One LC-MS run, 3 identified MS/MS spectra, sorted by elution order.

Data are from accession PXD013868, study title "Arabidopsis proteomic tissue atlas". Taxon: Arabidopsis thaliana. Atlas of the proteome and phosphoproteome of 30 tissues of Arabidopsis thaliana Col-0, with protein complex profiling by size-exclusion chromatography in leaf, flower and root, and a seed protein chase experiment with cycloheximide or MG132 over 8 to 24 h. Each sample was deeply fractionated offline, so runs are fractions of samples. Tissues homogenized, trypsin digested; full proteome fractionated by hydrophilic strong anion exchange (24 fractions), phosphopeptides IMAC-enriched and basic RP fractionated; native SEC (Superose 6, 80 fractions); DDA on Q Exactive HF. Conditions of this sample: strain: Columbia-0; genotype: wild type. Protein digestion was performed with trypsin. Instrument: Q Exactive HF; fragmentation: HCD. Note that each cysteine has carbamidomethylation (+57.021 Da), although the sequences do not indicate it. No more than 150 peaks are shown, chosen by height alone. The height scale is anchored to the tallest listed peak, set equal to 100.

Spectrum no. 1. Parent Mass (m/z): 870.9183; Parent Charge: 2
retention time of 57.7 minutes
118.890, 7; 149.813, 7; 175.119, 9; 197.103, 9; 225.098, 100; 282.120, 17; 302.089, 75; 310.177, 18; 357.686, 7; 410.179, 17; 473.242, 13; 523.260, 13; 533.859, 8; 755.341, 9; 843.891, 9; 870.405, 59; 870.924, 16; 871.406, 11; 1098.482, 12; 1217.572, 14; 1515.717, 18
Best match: SHGQISSDVENIYYK isolated at M+1
P(correct): 0.90
Monoisotopic mass: 1738.8162 Da; Share of listed intensity explained: 49%; Measured neutral mass: 1739.822 Da (M+1 peak)
Marked peaks: a2 at 197.10 | b2 at 225.10 | b3 at 282.12 | y2 at 310.18 | b4 at 410.18 | y3 at 473.24 | b5 at 523.26 | y10 at 1217.57 | y13 at 1515.72

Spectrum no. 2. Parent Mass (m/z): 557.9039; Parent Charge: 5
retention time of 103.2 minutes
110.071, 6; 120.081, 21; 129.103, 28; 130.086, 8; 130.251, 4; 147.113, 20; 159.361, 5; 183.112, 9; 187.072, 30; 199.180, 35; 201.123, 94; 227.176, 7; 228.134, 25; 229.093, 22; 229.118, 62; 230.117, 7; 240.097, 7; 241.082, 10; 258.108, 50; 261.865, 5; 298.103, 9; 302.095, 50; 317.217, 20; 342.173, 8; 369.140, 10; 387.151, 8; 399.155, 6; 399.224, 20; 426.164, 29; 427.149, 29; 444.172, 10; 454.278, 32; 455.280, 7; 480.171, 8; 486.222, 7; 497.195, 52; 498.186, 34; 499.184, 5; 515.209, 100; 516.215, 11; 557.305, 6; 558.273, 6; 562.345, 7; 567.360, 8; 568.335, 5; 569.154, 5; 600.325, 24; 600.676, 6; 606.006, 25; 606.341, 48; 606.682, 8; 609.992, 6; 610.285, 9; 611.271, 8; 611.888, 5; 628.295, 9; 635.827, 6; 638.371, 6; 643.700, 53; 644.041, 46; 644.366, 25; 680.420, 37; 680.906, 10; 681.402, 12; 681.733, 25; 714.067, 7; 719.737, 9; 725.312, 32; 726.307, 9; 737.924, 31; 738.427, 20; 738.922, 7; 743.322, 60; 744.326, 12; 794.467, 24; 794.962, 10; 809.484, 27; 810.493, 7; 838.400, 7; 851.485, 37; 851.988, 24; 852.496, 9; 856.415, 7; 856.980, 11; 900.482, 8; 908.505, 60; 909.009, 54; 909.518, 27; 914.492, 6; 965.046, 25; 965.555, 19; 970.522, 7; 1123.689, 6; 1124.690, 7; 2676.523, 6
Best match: QEGEALDLLNNLDHVSKVELLHGIK isolated at M+1
P(correct): 0.99
Monoisotopic mass: 2783.4818 Da; Share of listed intensity explained: 78%; Measured neutral mass: 2784.483 Da (M+1 peak)
Marked peaks: imm H at 110.07 | y1-18 at 129.10 | y1-17 at 130.09 | y1 at 147.11 | internal EG at 187.07 | internal LL-28 at 199.18 | internal LD-28 at 201.12 | internal LL at 227.18 | internal LN at 228.13 | internal NN at 229.09 | internal LD at 229.12 | a2 at 230.12 | b2-18 at 240.10 | b2-17 at 241.08 | b2 at 258.11 | b3-17 at 298.10 | y3 at 317.22 | internal EGEA at 387.15 | b4-18 at 426.16 | b4-17 at 427.15 | b4 at 444.17 | y4 at 454.28 | y4+i at 455.28 | b5-18 at 497.20 | b5-17 at 498.19 | b5 at 515.21 | b5+i at 516.22 | y10^2 at 562.35 | y5 at 567.36 | y16^3 at 606.01 | y16^3+i at 606.34 | b6-18 at 610.29 | b6-17 at 611.27 | y11^2 at 611.89 | b6 at 628.30 | y17^3 at 643.70 | y18^3 at 681.40 | y18^3+i at 681.73 | y19^3 at 719.74 | b7-18 at 725.31 | y13^2 at 737.92 | y13^2+i at 738.43 | b7 at 743.32 | b7+i at 744.33 | y14^2 at 794.47 | y14^2+i at 794.96 | y7 at 809.48 | y7+i at 810.49 | b8-18 at 838.40 | y15^2 at 851.49 | y15^2+i at 851.99 | y15^2+2i at 852.50 | b8 at 856.42 | y16^2 at 908.51 | y16^2+i at 909.01 | y16^2+2i at 909.52 | y17^2 at 965.05 | y17^2+i at 965.56 | y10 at 1123.69 | y10+i at 1124.69

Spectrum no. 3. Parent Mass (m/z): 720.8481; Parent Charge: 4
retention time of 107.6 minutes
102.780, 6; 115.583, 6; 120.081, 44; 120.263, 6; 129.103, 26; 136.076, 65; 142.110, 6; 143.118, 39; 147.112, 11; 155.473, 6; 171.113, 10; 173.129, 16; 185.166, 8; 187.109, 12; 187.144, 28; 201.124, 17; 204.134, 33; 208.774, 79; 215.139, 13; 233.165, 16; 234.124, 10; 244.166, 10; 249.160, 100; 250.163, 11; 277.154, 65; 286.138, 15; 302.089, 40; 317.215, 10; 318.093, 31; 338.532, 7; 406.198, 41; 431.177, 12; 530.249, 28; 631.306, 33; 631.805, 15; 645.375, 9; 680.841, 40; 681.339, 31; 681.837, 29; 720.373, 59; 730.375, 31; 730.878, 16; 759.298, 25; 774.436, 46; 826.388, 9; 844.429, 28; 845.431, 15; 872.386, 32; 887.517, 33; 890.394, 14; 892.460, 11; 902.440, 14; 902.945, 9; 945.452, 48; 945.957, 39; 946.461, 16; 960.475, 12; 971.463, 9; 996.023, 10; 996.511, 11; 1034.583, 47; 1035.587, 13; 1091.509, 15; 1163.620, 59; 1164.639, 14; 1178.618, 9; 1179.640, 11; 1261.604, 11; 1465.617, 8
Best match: EAM[Oxidation]DKGELVSDDLVVGIMDEAMNRPK isolated at M+2
P(correct): 0.90
Monoisotopic mass: 2877.3558 Da; Share of listed intensity explained: 31%; Measured neutral mass: 2879.363 Da (M+2 peak)
Marked peaks: y1-18 at 129.10 | y1 at 147.11 | y2 at 244.17 | internal SDD at 318.09 | internal SDDL at 431.18 | y11^2 at 631.31 | y11^2+i at 631.81 | y12^2 at 680.84 | y12^2+i at 681.34 | y12^2+2i at 681.84 | y13^2 at 730.38 | y13^2+i at 730.88 | b7-18 at 759.30 | y15^2 at 844.43 | b8-18 at 872.39 | b8 at 890.39 | y17^2 at 945.45 | y17^2+i at 945.96 | y17^2+2i at 946.46 | y9 at 1091.51 | y11 at 1261.60